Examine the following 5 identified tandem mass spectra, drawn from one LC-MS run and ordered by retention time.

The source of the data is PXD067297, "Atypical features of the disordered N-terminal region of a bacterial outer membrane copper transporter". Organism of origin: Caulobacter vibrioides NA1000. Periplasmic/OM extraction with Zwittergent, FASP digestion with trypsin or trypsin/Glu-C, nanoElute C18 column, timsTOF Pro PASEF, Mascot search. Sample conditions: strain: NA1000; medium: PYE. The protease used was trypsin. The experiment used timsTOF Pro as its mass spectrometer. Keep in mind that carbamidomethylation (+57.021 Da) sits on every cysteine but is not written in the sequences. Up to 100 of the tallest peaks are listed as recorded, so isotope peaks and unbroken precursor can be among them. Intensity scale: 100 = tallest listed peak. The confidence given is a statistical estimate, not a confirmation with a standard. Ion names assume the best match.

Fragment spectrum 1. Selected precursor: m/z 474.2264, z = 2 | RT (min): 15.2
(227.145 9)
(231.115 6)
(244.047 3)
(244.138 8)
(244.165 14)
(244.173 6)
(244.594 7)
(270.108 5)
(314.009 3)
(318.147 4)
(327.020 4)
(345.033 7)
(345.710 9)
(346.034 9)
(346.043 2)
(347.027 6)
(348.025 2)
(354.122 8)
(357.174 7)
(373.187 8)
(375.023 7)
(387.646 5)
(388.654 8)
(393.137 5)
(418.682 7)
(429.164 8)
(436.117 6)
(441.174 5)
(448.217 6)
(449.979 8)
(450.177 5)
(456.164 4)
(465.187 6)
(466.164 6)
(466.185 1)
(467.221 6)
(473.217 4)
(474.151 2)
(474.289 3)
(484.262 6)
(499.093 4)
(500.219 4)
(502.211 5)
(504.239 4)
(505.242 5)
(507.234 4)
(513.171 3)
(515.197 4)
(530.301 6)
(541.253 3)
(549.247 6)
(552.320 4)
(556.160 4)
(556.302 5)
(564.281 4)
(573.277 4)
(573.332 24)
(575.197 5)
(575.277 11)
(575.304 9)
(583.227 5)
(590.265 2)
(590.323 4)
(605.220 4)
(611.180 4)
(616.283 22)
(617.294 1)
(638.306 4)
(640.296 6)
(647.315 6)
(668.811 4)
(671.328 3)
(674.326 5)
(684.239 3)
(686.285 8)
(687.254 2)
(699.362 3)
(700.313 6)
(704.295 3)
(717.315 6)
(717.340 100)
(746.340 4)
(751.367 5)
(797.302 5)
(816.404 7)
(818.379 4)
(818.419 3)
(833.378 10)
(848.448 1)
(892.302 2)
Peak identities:
231.115 → b2
244.165 → y2
500.219 → b5-H2O
541.253 → y5-H2O
616.283 → y6
686.285 → b7-H2O
700.313 → y7-NH3
704.295 → b7
717.340 → y7
816.404 → y8
Best match: MVTGEADPK
Assignment confidence: 95%
PTMs: none
Backbone bonds with an ion: 4 of 8
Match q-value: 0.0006
Protein's organism: Caulobacter vibrioides

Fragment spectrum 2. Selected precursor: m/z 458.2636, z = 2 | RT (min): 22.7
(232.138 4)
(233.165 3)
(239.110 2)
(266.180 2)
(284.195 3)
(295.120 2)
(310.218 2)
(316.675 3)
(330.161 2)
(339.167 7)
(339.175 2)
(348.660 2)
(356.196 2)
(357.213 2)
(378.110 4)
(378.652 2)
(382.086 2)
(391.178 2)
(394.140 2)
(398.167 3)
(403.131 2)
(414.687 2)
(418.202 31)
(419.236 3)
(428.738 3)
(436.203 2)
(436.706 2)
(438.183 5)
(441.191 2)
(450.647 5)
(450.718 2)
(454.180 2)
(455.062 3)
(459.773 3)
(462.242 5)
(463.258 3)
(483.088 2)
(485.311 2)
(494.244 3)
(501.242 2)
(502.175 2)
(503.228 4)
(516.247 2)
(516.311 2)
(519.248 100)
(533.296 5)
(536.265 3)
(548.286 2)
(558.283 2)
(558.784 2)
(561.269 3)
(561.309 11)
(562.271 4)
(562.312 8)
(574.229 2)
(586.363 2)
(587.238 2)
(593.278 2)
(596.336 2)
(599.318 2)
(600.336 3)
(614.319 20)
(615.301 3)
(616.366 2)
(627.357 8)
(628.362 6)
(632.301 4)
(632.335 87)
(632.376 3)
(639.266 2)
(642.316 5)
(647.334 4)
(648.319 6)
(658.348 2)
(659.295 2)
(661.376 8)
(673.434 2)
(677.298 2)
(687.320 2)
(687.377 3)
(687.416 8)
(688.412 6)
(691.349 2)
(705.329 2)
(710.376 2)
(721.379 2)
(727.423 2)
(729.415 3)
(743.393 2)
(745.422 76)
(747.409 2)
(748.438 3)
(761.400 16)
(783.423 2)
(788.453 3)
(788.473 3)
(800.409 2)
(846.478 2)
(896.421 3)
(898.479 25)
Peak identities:
232.138 → y2
266.180 → b3-H2O
284.195 → b3
316.675 → y6^2
418.202 → y4
501.242 → y5-H2O
519.248 → y5
614.319 → y6-H2O
615.301 → y6-NH3
632.335 → y6
745.422 → y7
Best match: AVILTGEGR
Assignment confidence: 95%
PTMs: none
Backbone bonds with an ion: 5 of 8
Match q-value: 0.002
Protein's organism: Caulobacter vibrioides

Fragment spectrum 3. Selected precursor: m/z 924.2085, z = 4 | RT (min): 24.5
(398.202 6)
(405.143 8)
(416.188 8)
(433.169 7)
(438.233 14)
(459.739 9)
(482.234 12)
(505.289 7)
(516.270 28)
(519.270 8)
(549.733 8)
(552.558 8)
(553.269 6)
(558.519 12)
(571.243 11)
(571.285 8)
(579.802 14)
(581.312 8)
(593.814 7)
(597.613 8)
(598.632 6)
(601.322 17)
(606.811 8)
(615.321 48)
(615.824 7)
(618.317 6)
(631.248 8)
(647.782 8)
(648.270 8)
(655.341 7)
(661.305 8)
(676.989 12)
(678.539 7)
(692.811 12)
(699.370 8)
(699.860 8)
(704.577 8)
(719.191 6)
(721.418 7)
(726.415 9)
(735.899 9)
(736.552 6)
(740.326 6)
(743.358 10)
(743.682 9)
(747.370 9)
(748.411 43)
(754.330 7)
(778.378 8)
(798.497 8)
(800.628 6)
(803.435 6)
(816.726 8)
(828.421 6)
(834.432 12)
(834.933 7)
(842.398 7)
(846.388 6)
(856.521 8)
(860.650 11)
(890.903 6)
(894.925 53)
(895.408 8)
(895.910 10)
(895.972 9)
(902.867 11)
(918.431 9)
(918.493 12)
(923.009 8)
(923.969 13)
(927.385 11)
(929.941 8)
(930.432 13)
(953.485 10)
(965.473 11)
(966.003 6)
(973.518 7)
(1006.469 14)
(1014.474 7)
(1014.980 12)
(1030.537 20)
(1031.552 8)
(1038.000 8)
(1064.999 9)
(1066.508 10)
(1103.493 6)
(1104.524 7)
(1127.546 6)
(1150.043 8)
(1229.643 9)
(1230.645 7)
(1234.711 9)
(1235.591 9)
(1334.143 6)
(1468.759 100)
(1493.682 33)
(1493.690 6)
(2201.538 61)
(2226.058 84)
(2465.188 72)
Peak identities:
438.233 → int(PAAPT)
482.234 → int(PGQQA)
505.289 → b5-H2O
571.243 → y10^2
571.285 → b11-NH3^2
579.802 → b11^2
606.811 → b12-NH3^2
615.321 → b12^2
615.824 → b12^2 iso1
655.341 → b13-NH3^2
699.370 → b14^2
748.411 → b7
828.421 → b8-NH3
846.388 → y16^2
894.925 → y17^2
930.432 → y18^2
953.485 → b20^2
1014.474 → y20^2
1014.980 → y20^2 iso1
1030.537 → b10
1064.999 → y21^2
1104.524 → y22-H2O^2
1127.546 → b34^3
1229.643 → b12
1230.645 → b12 iso1
1468.759 → b15
1493.682 → y14
2226.058 → y22
2465.188 → y25
Best match: RPAPTPQPGQQAPAAPTPAAPPTPPSASQTPYNHSAH
Assignment confidence: 90%
PTMs: none
Backbone bonds with an ion: 14 of 36
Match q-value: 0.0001
Protein's organism: Caulobacter vibrioides

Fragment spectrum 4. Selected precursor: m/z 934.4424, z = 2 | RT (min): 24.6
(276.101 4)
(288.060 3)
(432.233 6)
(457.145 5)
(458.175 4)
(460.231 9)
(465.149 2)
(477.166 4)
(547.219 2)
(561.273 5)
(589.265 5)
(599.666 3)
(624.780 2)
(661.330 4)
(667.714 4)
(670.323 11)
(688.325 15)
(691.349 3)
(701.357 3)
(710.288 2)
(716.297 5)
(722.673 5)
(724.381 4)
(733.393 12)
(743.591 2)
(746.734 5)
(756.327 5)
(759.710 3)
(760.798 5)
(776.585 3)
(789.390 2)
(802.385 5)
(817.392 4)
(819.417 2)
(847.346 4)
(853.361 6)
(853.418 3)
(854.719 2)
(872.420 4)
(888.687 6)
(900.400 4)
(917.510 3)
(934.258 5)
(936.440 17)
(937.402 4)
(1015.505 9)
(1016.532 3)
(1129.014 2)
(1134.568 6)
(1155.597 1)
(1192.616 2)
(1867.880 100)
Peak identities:
589.265 → b11^2
691.349 → y6
716.297 → b7
724.381 → y13-NH3^2
802.385 → y7-NH3
819.417 → y7
853.361 → b8
1015.505 → y9
1134.568 → y10-H2O
1867.880 → parent
Best match: AGCDQALHPVQQAMVDK
Assignment confidence: 90%
PTMs: only the fixed ones
Backbone bonds with an ion: 4 of 16
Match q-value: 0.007
Protein's organism: Caulobacter vibrioides

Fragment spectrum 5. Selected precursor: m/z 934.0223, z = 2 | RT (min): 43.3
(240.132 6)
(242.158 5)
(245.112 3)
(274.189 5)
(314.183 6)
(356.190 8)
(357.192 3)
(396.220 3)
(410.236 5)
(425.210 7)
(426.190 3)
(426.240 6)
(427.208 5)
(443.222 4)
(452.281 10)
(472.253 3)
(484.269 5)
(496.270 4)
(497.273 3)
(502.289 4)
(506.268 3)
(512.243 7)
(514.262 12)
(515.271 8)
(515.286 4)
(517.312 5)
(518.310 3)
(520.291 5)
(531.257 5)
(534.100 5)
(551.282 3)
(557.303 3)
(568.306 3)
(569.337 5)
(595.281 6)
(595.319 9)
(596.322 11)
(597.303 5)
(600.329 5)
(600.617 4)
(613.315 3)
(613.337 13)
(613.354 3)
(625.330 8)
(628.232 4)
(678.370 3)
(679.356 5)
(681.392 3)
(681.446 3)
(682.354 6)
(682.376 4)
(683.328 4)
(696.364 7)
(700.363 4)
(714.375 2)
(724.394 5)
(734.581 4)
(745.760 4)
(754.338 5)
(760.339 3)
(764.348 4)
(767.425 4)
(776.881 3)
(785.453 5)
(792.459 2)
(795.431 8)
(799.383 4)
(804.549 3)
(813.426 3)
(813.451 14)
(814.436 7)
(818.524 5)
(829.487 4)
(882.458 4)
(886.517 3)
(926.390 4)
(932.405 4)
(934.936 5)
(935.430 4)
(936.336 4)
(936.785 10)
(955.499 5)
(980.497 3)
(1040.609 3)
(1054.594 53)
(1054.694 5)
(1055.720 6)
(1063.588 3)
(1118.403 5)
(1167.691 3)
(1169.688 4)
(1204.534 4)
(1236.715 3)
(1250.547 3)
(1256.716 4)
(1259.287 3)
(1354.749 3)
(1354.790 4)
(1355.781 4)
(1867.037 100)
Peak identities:
274.189 → y2
425.210 → b5-H2O
426.190 → b5-NH3
443.222 → b5
514.262 → b6
517.312 → y5
518.310 → y5 iso1
595.319 → b7-H2O
613.337 → b7
682.354 → b8-H2O
683.328 → b8-NH3
700.363 → b8
785.453 → a9
795.431 → b9-H2O
813.451 → b9
829.487 → y8
886.517 → y9
1054.594 → y11
1167.691 → y12
1236.715 → y13-H2O
1867.037 → parent
Best match: AGQSVAVSLPAGQALSGVVR
Assignment confidence: 90%
PTMs: none
Backbone bonds with an ion: 9 of 19
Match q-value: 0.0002
Protein's organism: Caulobacter vibrioides